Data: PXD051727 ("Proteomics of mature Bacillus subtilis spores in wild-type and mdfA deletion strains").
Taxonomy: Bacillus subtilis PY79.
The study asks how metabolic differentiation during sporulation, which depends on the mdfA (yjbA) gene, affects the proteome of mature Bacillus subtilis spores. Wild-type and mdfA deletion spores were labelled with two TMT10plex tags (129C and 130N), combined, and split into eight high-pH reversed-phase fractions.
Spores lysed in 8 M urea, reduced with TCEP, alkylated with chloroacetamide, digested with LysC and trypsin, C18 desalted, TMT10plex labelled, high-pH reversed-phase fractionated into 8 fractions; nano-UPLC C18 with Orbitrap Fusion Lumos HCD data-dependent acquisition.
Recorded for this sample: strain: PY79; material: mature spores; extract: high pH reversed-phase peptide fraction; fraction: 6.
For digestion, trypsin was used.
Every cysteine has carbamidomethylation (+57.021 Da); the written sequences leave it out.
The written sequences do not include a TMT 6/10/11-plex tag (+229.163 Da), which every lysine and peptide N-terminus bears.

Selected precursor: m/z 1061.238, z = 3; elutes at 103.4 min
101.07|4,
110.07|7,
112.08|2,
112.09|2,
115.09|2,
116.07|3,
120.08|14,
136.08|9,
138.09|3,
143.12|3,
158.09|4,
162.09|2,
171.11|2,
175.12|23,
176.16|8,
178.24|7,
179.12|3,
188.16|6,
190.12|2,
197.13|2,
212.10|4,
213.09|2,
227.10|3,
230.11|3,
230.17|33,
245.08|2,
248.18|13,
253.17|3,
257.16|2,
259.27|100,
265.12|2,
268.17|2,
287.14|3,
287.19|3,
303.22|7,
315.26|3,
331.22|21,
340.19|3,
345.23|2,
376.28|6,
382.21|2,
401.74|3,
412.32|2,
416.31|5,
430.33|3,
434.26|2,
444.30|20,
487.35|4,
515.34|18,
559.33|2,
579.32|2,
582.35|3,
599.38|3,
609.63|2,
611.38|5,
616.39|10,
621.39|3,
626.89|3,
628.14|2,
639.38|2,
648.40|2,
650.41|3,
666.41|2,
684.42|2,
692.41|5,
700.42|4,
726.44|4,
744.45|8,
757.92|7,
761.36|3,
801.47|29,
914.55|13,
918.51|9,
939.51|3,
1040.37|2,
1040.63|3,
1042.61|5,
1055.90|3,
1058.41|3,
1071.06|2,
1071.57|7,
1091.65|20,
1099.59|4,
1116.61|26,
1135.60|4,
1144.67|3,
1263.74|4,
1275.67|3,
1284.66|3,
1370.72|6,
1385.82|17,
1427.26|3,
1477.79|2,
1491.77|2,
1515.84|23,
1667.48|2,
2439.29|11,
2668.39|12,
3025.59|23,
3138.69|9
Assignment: TLATQGIQTYVFDELRPTPELSFAVR
Posterior probability: 0.99
Calculated monoisotopic mass: 3180.7022 Da
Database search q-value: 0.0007
From protein: Phosphoglucomutase (pgcA, P18159)
Residues: 108-133
Observed mass: 3180.692 Da
Stretches of unproven order: T9-D13, E14-R16, P17-T18, P19-E20, S22-F23, A24-V25
Peak identities:
175.12	y1
345.23	y3
579.32	y5
692.41	y6
918.51	y8
1116.61	y10
757.92	y13^2
331.22	b1
444.30	b2
515.34	b3
616.39	b4
744.45	b5
801.47	b6
914.55	b7
1042.61	b8
158.09	y1-NH3
257.16	y2-NH3
1099.59	y10-NH3
726.44	b5-H2O
303.22	a1
416.31	a2
487.35	a3
287.14	int(TQG)
340.19	int(PEL)
101.07	imm Q
112.09	imm R-NH3
120.08	imm F
136.08	imm Y
230.17	tag ion